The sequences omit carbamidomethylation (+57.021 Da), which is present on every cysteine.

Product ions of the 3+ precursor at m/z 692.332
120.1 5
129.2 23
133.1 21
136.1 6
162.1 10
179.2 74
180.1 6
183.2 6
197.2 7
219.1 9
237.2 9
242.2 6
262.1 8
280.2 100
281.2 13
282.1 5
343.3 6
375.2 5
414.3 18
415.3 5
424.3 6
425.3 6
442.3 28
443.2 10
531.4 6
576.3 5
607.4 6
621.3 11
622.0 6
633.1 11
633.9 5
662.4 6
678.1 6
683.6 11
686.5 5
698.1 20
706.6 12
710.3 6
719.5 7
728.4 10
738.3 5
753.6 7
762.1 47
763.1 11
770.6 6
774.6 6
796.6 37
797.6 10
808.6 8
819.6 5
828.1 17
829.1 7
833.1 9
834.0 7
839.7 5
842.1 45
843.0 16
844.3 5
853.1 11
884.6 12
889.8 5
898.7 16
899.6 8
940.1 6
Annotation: y2 (280.2); y1 (179.2); b15++ (762.1); b16++ (842.1); b4 (442.3); b14++ (698.1); a4 (414.3); b17++ (898.7); y12++ (683.6); b4 isotope (443.2); b16-H2O++ (833.1); y2-H2O (262.1); y15-H2O++ (808.6); b4-H2O (424.3); b7 (710.3); b13++ (662.4); b3 (343.3); b2 (242.2); F immonium (120.1); y3-H2O (375.2)
Assignment: KITVPGNFQGHSGAQCITC
Estimated probability: 99%
Could also be: nothing close
PTMs: only the fixed ones
Chemical formula: C87H139N27O28S2
Calculated mass: 2073.9724 Da
Matched intensity: 52%
Cleavages seen: 10 of 18
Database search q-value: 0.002
Neutral mass: 2073.974 Da
Termini: one end was not made by the enzyme

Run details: The analysed material came from Mus musculus. Peptides were generated by digestion with trypsin. Fragmentation: HCD. Expect fragment mass errors of up to 0.5 m/z.